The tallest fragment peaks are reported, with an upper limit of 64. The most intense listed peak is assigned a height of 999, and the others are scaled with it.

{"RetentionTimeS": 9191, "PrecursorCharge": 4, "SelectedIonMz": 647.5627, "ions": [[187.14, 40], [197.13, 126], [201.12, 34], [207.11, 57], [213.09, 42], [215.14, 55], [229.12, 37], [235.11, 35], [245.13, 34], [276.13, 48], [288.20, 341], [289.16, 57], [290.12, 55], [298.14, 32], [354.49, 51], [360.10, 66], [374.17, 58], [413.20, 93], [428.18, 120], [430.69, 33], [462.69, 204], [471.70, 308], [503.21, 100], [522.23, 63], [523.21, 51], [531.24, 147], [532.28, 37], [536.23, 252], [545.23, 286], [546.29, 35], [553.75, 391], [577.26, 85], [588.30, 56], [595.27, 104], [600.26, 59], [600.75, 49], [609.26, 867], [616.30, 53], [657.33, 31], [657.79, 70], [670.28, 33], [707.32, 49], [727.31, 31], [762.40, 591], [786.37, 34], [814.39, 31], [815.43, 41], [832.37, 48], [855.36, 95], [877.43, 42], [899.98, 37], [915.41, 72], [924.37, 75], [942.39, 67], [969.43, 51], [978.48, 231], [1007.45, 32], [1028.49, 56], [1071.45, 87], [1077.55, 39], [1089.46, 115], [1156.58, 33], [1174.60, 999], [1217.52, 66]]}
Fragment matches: 762.40 is y6; 877.43 is y7; 978.48 is y8; 1077.55 is y9; 1174.60 is y10; 523.21 is b4; 670.28 is b5; 855.36 is b7; 428.18 is b7^2; 942.39 is b8; 471.70 is b8^2; 1089.46 is b9; 545.23 is b9^2; 1217.52 is b10; 609.26 is b10^2; 657.79 is b11^2; 707.32 is b12^2; 1156.58 is y10-H2O; 924.37 is b8-H2O; 462.69 is b8-H2O^2; 1071.45 is b9-H2O; 536.23 is b9-H2O^2; 600.26 is b10-H2O^2; 600.75 is b10-NH3^2; 197.13 is PV internal; 201.12 is VT internal; 207.11 is SF-CO internal; 213.09 is DP internal; 235.11 is SF internal; 245.13 is PF internal; 276.13 is FQ internal; 374.17 is PFE internal; 413.20 is PVTD internal; 503.21 is PFEE internal; 616.30 is PFEEL internal; 657.33 is PVTDPF internal
Suggested sequence: TM[Oxidation]HHFGQSFQPVPVTDPFEELK
Posterior probability: 0.99
Elemental formula: C118H171N29O35S
Calculated monoisotopic mass: 2586.2213 Da
Error: +0.1 ppm
Bond coverage: 12 of 21
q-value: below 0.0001
Source protein: Peptidase, M16 family (CT1548, Q8KC77)
Residues: 723-744
Protein's organism: Chlorobaculum tepidum
Measured neutral mass: 2586.222 Da

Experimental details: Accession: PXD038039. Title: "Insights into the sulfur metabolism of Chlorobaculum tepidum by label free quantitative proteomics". Origin (species): Chlorobaculum tepidum TLS. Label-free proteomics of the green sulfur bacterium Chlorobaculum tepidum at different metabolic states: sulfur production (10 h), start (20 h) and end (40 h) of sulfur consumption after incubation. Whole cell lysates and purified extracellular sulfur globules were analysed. The sample: material: whole cell lysate; time: 20 hours post incubation. Digestion protease: trypsin. Note that fragmentation was by HCD.